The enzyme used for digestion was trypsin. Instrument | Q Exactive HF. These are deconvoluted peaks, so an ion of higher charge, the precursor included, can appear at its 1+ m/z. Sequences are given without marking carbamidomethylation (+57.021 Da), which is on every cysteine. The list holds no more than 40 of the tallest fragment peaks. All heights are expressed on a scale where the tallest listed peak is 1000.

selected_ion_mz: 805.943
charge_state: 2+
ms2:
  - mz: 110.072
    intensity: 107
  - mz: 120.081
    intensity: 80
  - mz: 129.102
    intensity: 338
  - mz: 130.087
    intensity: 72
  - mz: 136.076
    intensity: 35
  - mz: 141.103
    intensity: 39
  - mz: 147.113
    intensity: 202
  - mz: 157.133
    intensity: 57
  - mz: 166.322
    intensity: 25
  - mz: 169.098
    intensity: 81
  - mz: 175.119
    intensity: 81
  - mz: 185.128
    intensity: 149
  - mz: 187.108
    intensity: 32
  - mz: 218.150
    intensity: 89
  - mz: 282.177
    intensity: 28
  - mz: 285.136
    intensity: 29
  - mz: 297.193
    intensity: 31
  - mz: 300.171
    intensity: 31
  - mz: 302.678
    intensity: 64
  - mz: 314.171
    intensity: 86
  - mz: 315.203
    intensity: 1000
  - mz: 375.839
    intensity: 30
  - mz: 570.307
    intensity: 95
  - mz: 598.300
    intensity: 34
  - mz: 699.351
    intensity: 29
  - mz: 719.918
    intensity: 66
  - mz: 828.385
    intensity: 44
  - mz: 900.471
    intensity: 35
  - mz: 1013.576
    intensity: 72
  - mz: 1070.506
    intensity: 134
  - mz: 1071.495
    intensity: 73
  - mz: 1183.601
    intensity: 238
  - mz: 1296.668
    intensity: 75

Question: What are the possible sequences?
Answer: {"IAEFHTELELLPAK": 0.99}

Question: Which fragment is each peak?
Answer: H immonium = 110.072 | F immonium = 120.081 | y1-H2O = 129.102 | y1-NH3 = 130.087 | internal PA-CO = 141.103 | y1 = 147.113 | a2 = 157.133 | internal PA = 169.098 | b2 = 185.128 | y2 = 218.150 | internal FH = 285.136 | y3-H2O = 297.193 | b3 = 314.171 | y3 = 315.203 | a5 = 570.307 | b5 = 598.300 | b6 = 699.351 | b7 = 828.385 | y9 = 1013.576 | b9 = 1070.506 | b10 = 1183.601 | b11 = 1296.668

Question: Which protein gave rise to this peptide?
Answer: PCI domain-containing protein (LOC100836881, I1I1Y3), residues 122 to 135.

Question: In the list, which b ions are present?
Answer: b2, b3, b5, b6, b7, b9, b10 and b11.

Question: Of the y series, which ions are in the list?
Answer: y1, y2, y3 and y9.

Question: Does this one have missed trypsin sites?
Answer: None.